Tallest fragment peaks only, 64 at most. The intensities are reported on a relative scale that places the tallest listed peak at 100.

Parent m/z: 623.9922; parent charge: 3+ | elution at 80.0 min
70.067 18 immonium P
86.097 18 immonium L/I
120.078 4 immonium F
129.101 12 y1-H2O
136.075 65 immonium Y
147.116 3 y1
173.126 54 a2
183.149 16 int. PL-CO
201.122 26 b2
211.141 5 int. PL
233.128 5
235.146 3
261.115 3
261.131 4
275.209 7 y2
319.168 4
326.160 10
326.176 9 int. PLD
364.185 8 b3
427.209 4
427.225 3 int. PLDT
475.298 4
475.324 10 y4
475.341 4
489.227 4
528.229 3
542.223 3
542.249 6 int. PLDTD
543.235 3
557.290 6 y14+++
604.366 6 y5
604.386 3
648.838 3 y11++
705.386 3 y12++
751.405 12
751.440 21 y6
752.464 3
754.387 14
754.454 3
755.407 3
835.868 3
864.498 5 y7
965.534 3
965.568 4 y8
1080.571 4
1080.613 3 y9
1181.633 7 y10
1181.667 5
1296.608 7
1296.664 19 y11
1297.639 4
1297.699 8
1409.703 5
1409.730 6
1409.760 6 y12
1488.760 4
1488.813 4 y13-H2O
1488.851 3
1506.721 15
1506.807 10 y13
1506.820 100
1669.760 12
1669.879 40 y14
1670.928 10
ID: SLYPLDTDTIFESLKK [50%]; or SLYPLDTDTIFESIKK [50%]
The sequence fits with Ile and with Leu.
Neutral mass: 1868.955 Da

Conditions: The study characterizes membrane vesicles shed by Lactobacillus species and compares the protein content of purified vesicles with that of the producing cell pellets. Vesicles and pellets were harvested at 60 h from anaerobic MRS cultures in biological triplicate and analysed by shotgun proteomics. Cells removed by repeated centrifugation and 0.45 µm filtration; vesicles pelleted by ultracentrifugation. Pellets lysed by pressure in n-propanol/ammonium bicarbonate; pressure-cycling trypsin digestion; C18 nano-LC 180 min gradient, TripleTOF 5600 data-dependent MS/MS. Conditions of this sample: organism: Lactobacillus reuteri; strain: ATCC 23272; material: cell pellet; time: 60 h growth; medium: MRS broth, anaerobic. The peptides come from proteins digested with trypsin. Spectra were acquired on TripleTOF 5600.